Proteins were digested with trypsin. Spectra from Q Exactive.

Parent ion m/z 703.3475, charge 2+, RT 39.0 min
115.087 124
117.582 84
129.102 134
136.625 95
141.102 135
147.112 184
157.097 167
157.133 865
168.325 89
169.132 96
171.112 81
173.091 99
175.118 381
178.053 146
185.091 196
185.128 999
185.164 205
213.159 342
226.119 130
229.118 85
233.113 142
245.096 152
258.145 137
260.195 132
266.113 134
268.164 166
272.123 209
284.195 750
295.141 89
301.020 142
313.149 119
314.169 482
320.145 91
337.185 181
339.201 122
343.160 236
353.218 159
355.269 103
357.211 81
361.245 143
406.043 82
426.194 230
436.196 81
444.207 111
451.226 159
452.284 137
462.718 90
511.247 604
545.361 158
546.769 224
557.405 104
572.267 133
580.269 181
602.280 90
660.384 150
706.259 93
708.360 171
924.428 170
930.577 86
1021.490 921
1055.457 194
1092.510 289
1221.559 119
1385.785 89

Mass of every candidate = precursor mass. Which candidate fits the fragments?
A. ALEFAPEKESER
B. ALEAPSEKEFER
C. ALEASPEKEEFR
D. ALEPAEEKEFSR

Answer: B
Tally of matched b and y ions: 5 for A, 12 for B, 10 for C and 7 for D.

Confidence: very strong
Assigned peaks: 185.13 -> b2; 1021.49 -> y8; 157.13 -> a2; 511.25 -> y8^2; 314.17 -> b3; 175.12 -> y1; 1092.51 -> y9; 546.77 -> y9^2; 185.09 -> internal PS; 580.27 -> y4; 708.36 -> y5; 924.43 -> y7; 157.10 -> internal PS-28; 451.23 -> y3; 258.15 -> internal EK; 1221.56 -> y10; 602.28 -> y10-18^2; 462.72 -> y7^2